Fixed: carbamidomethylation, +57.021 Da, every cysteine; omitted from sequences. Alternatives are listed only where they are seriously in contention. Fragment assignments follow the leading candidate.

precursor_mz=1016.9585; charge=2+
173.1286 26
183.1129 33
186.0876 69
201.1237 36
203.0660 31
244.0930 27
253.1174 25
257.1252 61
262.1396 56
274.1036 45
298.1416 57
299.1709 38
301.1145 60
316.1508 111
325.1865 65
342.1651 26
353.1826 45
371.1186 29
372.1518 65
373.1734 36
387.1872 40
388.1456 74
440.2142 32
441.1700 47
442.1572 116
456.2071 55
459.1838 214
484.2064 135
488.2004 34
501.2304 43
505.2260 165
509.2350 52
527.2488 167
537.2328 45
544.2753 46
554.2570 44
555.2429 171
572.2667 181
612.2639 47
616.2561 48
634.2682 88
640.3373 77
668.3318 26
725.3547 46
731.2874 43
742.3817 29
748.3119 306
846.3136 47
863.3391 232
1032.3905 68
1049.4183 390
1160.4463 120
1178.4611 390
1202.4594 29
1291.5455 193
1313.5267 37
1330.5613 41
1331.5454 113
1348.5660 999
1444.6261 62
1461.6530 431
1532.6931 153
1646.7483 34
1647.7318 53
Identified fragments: 1348.5660 = y11, 1461.6530 = y12, 1178.4611 = y9, 1049.4183 = y8, 748.3119 = y6, 863.3391 = y7, 1291.5455 = y10, 572.2667 = b6, 555.2429 = b6-NH3, 505.2260 = y4, 1532.6931 = y13, 484.2064 = b5-NH3, 1160.4463 = y9-H2O, 1331.5454 = y11-NH3, 316.1508 = b3, 634.2682 = y5, 388.1456 = SDAN internal, 186.0876 = AN internal, 1032.3905 = y8-NH3, 372.1518 = DANA internal, 1444.6261 = y12-NH3, 257.1252 = ANA internal, 301.1145 = DAN internal, 298.1416 = b3-H2O, 262.1396 = y2, 616.2561 = y5-H2O, 846.3136 = y7-NH3, 544.2753 = a6, 725.3547 = b8-NH3, 274.1036 = SDA internal, 554.2570 = b6-H2O, 501.2304 = b5, 731.2874 = y6-NH3, 1330.5613 = y11-H2O, 387.1872 = b4, 299.1709 = NAL internal, 373.1734 = y3-H2O, 201.1237 = b2, 488.2004 = y4-NH3, 183.1129 = b2-H2O, 203.0660 = SD internal, 244.0930 = NE internal, 173.1286 = a2, 668.3318 = b7-NH3
What it could be:
1. ISDANALGLEWDNENEDK, secure, 99%
Mods: none; Molecular formula: C85H129N23O35; Theoretical neutral mass: 2031.9021 Da; Residues whose order the peaks leave open: I1-S2, N15-E16, D17-K18

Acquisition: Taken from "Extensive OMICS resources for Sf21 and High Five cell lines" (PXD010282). The study's record names Spodoptera frugiperda and Trichoplusia ni. Recorded for this sample: strain: High Five; material: cells; extract: tryptic peptides, high pH reversed-phase prefractionated; method: MaxQuant Andromeda peak list, HCD FTMS. Cleaved with trypsin. Charge deconvolution was applied to those fragments whose charge was readable.